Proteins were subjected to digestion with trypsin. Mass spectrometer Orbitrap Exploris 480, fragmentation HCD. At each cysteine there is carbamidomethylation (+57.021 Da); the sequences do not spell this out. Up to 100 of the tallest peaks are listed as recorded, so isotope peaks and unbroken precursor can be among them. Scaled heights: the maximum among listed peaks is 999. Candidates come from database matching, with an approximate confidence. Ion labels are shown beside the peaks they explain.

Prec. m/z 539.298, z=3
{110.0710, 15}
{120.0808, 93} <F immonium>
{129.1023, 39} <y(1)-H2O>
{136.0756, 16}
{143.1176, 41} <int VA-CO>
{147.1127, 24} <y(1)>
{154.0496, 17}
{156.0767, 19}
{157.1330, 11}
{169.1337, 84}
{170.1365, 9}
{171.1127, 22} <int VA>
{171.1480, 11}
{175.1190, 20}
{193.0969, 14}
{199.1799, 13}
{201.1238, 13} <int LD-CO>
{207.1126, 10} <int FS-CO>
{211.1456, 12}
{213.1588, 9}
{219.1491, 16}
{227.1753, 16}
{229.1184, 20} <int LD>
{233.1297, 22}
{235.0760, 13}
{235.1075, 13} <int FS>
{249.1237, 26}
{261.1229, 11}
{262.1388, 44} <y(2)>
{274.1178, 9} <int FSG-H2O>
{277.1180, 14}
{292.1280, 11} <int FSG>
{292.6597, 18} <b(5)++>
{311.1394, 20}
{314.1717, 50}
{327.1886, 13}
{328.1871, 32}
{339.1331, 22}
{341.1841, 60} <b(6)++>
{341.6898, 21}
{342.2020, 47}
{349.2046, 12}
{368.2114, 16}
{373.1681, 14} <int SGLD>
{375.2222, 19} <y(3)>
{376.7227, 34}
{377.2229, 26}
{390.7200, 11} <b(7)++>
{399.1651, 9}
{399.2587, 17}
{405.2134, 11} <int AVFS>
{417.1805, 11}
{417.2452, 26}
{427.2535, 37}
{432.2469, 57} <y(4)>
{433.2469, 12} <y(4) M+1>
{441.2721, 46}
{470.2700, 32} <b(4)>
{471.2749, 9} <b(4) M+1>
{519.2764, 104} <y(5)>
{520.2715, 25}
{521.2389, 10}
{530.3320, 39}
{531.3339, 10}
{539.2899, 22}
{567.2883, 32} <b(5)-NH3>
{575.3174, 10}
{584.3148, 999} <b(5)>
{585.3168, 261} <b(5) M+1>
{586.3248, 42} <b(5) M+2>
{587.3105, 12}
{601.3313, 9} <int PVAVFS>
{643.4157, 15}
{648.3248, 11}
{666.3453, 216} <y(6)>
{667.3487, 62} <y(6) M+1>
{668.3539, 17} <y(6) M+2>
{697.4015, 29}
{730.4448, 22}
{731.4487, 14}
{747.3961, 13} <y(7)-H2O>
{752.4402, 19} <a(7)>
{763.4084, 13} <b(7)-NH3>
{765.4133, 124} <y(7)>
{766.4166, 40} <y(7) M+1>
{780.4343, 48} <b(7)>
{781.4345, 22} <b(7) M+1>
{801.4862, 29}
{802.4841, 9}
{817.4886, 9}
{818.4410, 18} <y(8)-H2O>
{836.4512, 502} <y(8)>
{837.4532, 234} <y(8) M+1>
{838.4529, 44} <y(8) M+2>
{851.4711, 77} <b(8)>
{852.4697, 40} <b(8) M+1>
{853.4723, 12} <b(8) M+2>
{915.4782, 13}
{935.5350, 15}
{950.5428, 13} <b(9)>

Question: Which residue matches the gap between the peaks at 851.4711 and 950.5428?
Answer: That is a gap of 99.0717, so it matches valine (V) (residue mass 99.0684).

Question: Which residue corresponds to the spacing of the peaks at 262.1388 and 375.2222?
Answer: The gap amounts to 113.0834; the matching residue is leucine or isoleucine (L/I) at residue mass 113.0841.

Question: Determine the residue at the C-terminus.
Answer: That is lysine (K).

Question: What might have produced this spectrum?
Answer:
#1 ARIENPVAVFSGLDK (prob. 0.99)

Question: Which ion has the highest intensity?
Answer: The ion at m/z 584.3148 is b(5), corresponding to the first 5 residues (ARIEN), charge 1+.

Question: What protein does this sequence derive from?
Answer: Conserved hypothetical exported protein (RL2086, Q1MHI5, Rhizobium johnstonii), residues 31 to 45; it is shared, with other genes numbering 15.

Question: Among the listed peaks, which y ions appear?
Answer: y1, y2, y3, y4, y5, y6, y7 and y8.

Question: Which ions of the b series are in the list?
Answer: b4, b5, b6, b7, b8 and b9.